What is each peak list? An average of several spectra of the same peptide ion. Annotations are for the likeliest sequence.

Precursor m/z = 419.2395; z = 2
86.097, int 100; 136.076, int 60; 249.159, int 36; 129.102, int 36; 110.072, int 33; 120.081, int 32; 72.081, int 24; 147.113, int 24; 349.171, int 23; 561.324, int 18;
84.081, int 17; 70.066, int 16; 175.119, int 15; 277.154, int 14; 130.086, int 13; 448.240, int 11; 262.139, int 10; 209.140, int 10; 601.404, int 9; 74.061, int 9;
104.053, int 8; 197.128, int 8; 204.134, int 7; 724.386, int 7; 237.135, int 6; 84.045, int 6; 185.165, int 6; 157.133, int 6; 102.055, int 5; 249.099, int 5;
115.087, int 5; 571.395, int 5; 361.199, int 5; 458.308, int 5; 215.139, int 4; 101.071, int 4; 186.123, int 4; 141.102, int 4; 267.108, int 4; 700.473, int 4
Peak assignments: y1 +K at 147.113 | y2 +N(deam) at 262.139 | y3 +S at 349.171 | y4 +V at 448.240 | y5 +I at 561.324 | y6 +Y at 724.386 | b2 +LY at 277.154 | y1-H2O at 129.102 | y1-NH3 at 130.086 | a2 at 249.159 | imm V at 72.081 | imm K-NH3 at 84.081 | imm L/I at 86.097 | imm Y at 136.076
Shortlist:
1) LYIVSN(deam)K (prob. 99%)
PTMs: deamidation on N6 | Elemental formula: C39H64N8O12 | Explained intensity: 63% | Cleavages seen: 6 of 6 | Protein's organism: Escherichia coli | Stretches of unproven order: none

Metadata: The sample material stems from Escherichia coli. The peptide ions were fragmented by HCD.